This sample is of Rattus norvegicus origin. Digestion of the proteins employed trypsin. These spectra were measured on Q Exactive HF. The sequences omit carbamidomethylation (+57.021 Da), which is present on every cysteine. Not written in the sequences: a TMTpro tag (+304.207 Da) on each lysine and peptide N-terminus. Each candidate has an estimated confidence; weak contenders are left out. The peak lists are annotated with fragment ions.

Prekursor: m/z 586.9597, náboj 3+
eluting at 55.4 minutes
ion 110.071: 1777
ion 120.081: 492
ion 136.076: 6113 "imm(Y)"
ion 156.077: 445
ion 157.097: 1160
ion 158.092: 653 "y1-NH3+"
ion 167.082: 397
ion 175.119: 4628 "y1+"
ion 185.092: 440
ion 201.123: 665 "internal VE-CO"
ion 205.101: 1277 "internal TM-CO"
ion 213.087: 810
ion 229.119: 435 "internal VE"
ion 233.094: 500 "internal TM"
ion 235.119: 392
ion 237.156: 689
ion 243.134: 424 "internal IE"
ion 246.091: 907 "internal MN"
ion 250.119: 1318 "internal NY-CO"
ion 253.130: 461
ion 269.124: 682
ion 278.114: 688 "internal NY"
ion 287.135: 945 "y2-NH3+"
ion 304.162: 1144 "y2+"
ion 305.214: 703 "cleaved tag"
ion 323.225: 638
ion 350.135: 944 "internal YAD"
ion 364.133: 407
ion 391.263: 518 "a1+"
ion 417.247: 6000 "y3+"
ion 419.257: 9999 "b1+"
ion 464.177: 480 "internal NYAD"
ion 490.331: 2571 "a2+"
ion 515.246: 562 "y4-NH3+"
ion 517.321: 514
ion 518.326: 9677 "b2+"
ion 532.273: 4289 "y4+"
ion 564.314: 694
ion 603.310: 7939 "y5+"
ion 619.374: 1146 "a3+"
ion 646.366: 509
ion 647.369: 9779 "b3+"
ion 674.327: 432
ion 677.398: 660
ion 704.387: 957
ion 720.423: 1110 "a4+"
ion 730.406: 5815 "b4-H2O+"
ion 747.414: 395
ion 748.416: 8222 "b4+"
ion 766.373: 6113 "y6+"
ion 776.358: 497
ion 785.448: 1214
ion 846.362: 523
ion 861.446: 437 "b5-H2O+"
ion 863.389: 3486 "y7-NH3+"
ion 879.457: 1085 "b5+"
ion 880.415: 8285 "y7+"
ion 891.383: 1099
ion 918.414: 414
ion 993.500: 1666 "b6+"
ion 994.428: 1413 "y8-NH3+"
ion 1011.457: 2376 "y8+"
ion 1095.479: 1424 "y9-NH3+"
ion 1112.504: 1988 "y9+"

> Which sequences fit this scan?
{"NVETMNYADIER": 0.99}

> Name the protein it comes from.
Dihydrolipoyllysine-residue succinyltransferase component of 2-oxoglutarate dehydrogenase complex, mitochondrial (Dlst, Q01205), residues 335 to 346.